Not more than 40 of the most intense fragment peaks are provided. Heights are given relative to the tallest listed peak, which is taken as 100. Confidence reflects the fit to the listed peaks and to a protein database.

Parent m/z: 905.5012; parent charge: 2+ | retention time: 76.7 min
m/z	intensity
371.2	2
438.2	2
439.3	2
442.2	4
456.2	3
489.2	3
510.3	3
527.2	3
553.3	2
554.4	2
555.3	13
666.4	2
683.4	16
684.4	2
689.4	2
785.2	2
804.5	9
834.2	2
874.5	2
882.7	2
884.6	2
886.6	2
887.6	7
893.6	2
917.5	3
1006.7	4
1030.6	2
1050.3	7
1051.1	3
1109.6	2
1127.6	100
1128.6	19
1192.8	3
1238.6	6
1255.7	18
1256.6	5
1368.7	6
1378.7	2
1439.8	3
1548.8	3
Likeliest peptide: AAVEALQPIIDTVGGIDK
Certainty: 99%
Modifications: none
Theoretical neutral mass: 1808.9884 Da
Share of listed intensity explained: 84%
Cleavages seen: 12 of 17
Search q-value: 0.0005
Order not shown by the fragments: A1-V3, T12-V13, G15-I16, D17-K18
Annotation: b4 371.2, b5 442.2, y5 489.2, a6 527.2, b6 555.3, b7-NH3 666.4, b7 683.4, b7 13C 684.4, y7 689.4, y15^2+ 785.2, y8 804.5, b9 893.6, y9 917.5, b10 1006.7, y10 1030.6, y11-H2O 1109.6, y11 1127.6, y11 13C 1128.6, y12-NH3 1238.6, y12 1255.7, y12 13C 1256.6, y13 1368.7, b14 1378.7, y14 1439.8, b16 1548.8

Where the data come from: Digestion enzyme: trypsin. The mass spectrometer used was LTQ Orbitrap Velos, with CID as the fragmentation method. Fragments were measured at unit resolution, so match them within 0.5 m/z.